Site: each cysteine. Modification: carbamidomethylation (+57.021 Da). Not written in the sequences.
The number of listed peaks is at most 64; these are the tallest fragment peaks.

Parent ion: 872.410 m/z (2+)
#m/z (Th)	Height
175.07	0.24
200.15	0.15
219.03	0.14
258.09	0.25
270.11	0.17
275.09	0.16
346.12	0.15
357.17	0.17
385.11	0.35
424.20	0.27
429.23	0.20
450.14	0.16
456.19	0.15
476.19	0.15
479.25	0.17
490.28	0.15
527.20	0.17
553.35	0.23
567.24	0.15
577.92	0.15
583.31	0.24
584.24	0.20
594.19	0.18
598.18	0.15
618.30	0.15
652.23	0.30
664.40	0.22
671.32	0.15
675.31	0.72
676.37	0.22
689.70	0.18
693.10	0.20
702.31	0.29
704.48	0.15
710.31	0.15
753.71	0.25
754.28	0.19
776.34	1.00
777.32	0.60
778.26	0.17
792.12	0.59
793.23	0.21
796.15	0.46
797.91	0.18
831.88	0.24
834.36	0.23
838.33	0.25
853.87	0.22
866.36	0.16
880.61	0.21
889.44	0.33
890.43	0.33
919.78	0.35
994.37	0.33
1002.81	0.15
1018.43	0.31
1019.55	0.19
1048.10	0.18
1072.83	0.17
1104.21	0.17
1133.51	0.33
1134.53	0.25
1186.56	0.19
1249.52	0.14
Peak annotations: 175.07 (y1) | 490.28 (y4) | 618.30 (y6) | 675.31 (y7) | 776.34 (y8) | 889.44 (y9) | 1018.43 (y10) | 1133.51 (y11) | 567.24 (y11++) | 479.25 (b6-NH3) | 594.19 (b7-NH3) | 838.33 (b9-NH3) | 200.15 (a2) | 583.31 (a7) | 676.37 (y7 isotope) | 777.32 (y8 isotope) | 1019.55 (y10 isotope) | 1134.53 (y11 isotope)
Peptide call: LNGGPGDDELTGGASIDR
Reliability: 99%
Chemical formula: C70H114N22O30 | Cleavages seen: 8 of 17 | Protein match: Hemolysin-type calcium-binding region (Tery_2055, Q113M8) | Organism: Trichodesmium erythraeum | Neutral mass: 1742.805 Da | Residues the ladder does not order: L1-D7, G13-A14, S15-D17

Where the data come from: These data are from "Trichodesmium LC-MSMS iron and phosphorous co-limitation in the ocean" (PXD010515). Source organism: Trichodesmium erythraeum IMS101. Conditions of this sample: strain: IMS101. Digestion: trypsin. Recorded on Orbitrap Fusion. Low-resolution MS/MS; allow 0.5 m/z on fragment masses.